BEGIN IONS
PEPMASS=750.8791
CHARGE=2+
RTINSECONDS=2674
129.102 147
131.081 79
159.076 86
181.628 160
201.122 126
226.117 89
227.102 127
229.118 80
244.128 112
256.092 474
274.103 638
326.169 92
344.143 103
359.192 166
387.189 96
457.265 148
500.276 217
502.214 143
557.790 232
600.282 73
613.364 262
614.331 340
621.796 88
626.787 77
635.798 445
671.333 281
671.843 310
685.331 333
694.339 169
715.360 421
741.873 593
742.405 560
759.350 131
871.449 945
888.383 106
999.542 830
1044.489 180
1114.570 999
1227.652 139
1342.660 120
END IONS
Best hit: ASDLDKEERPEVL
Confidence: 99%
Alternatives: -
Calculated monoisotopic mass: 1499.7468 Da
Precursor error: -2.1 ppm
Explained intensity: 89%
Bond coverage: 11 of 12
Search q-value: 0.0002
Specificity: one end was not made by the enzyme
Fragment annotation:
1114.570,y9
871.449,y7
999.542,y8
274.103,b3
741.873,parent-H2O++
742.405,y6
256.092,b3-H2O
635.798,b11++
715.360,y12++
614.331,y10++
685.331,b12++
671.843,y11++
613.364,y5
557.790,y9++
500.276,y8++
1044.489,b9
359.192,a4
457.265,y4
502.214,b5
1227.652,y10
759.350,b7
227.102,int. PE
201.122,int. DL-CO
244.128,int. DK
888.383,b8
344.143,int. DLD
387.189,b4
326.169,int. PEV
159.076,b2
229.118,int. DL
131.081,a2
626.787,b11-H2O++

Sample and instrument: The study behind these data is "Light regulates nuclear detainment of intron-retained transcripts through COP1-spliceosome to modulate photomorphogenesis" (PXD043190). Organism of origin: Arabidopsis thaliana. Experimental condition: genotype: DCS2 overexpression (YFP tag); treatment: immunoprecipitation bait DCS2 (YFP tag). Digestion protease: trypsin. Which instrument and fragmentation? Orbitrap Fusion and HCD.